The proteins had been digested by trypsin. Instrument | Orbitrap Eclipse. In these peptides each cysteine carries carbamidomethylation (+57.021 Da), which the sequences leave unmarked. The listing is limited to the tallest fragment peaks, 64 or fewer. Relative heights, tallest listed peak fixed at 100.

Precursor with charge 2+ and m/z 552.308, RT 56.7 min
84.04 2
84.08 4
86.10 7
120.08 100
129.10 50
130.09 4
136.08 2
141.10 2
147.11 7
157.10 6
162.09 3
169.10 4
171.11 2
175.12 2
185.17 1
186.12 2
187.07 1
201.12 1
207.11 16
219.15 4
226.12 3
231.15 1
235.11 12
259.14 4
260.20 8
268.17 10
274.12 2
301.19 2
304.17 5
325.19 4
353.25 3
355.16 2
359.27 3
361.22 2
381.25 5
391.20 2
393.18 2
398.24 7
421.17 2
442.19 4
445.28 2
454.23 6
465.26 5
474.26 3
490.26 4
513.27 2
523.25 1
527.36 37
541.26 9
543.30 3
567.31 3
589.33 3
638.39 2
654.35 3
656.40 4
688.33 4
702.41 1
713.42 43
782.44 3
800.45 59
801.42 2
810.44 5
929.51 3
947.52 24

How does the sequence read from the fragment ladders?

Given a precursor m/z of 552.308 and a charge of 2+, the neutral mass equals 1102.601 Da.

y ladder as read from the C-terminus, with water plus a proton (19.018) as the base:
y1 147.11: +128.09 = K
y2 260.20: +113.09 = L/I
y3 359.27: +99.07 = V
y5 527.36: +168.09 = a gap that fits A + P (order open)
y6 656.40: +129.04 = E
y7 713.42: +57.02 = G
y8 800.45: +87.03 = S
y9 947.52: +147.07 = F
MH+ minus the last y ion: 156.09 = a gap that fits R, or G + V (order open)

Stepping through the b ions from the N-terminus, beginning from a proton (1.007):
b? 157.10: +156.09 = a gap that fits R, or G + V (order open)
b? 304.17: +147.07 = F
b? 391.20: +87.03 = S

That gives <156.09>FSGE<168.09>VLK; these steps do not settle the rest. L = Leu or Ile.

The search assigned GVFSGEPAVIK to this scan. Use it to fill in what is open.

GV accounts for the 156.09 gap (calc. 156.090).
PA accounts for the 168.09 gap (calc. 168.090).
Whole peptide: calculated 1102.602 Da, measured 1102.601.

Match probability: 99%
Peak labels: 84.04 = imm E-H2O, 84.08 = imm K-NH3, 86.10 = imm L/I, 120.08 = imm F, 129.10 = a2, 130.09 = y1-NH3, 141.10 = int PA-CO, 147.11 = y1, 157.10 = b2, 169.10 = int PA, 171.11 = int AV, 187.07 = int GE, 207.11 = int FS-CO, 235.11 = int FS, 260.20 = y2, 268.17 = int PAV, 304.17 = b3, 355.16 = int GEPA, 359.27 = y3, 381.25 = int PAVI, 391.20 = b4, 421.17 = int FSGE, 465.26 = y9-H2O^2+, 474.26 = y9^2+, 527.36 = y5, 543.30 = precursor-H2O^2+, 638.39 = y6-H2O, 656.40 = y6, 713.42 = y7, 782.44 = y8-H2O, 800.45 = y8, 929.51 = y9-H2O, 947.52 = y9